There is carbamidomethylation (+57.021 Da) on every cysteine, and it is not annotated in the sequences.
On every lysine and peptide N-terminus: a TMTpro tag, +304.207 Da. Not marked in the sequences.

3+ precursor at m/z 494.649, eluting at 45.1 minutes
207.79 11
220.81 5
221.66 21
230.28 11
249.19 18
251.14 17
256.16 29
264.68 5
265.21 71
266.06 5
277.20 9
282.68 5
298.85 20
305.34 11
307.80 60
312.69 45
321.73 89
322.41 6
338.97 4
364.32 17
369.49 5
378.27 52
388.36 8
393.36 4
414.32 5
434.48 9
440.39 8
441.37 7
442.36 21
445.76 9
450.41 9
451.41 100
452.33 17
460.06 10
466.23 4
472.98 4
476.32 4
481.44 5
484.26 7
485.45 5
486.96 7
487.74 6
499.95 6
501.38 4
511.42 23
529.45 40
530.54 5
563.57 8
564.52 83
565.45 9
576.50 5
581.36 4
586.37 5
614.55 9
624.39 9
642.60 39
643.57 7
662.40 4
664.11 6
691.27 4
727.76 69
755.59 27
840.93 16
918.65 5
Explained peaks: 451.41 -> y1; 321.73 -> b3++; 564.52 -> y2; 265.21 -> b2++; 727.76 -> y3; 378.27 -> b4++; 529.45 -> b2; 642.60 -> b3; 755.59 -> b4; 511.42 -> b2-H2O; 442.36 -> b1; 364.32 -> y3++; 452.33 -> y1 isotope; 460.06 -> b5++; 434.48 -> y1-NH3; 565.45 -> y2 isotope; 614.55 -> a3; 643.57 -> b3 isotope; 414.32 -> a1; 530.54 -> b2 isotope; 918.65 -> b5; 501.38 -> a2
Call: HSLLYLK, probability 99%
PTMs: only the fixed ones
Formula: C58[13C]14H118N12[15N]4O16
Calculated mass: 1480.9263 Da
Backbone bonds with an ion: 6 of 6
Observed mass: 1480.925 Da

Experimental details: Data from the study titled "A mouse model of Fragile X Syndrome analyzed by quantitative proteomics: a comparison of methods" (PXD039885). The sample was obtained from Mus musculus. Sample conditions: material: cerebellum; tmt mix: wild type and Fmr1 knockout. Protease used: trypsin. The mass spectrometer used was Orbitrap Eclipse, with HCD as the fragmentation method. MS2 resolution: low (0.5 m/z tolerance).